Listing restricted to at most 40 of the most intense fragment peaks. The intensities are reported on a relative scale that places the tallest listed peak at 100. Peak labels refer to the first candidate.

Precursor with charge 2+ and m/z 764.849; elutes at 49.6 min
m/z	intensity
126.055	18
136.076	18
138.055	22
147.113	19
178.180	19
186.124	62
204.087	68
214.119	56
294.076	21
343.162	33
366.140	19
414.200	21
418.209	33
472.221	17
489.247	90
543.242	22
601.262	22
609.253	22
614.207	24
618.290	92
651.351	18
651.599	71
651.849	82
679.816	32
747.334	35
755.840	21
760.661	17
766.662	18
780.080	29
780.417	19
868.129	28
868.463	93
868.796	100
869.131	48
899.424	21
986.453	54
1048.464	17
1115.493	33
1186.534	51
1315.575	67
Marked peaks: y1 +K = 147.113 | y7 = 899.424 | y8 +S = 986.453 | y9 +Q[Deamidated] = 1115.493 | y10 +A = 1186.534 | y11 +E = 1315.575 | b2 +NV = 214.119 | b3 +E = 343.162 | b4 +A = 414.200 | b5 +Q[Deamidated] = 543.242 | a2 = 186.124 | p-H2O 2+ = 755.840
Peptide matches: {"NVEAQ[Deamidated]STEEM[Oxidation]FVK": "very strong"}
Calculated mass: 1527.6763 Da; Share of listed intensity explained: 30%; Cleavages seen: 6 of 12; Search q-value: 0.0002

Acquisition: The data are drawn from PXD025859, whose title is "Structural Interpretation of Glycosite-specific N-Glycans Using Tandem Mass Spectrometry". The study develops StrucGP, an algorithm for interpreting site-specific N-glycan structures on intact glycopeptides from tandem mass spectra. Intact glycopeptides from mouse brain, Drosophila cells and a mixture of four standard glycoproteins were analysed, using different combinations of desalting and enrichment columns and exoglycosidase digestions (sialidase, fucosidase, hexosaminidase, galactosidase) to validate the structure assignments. The sample: organism: Mus musculus; material: brain; treatment: sialidase. The proteins underwent trypsin digestion. Spectra were recorded on Orbitrap Fusion Lumos using HCD fragmentation.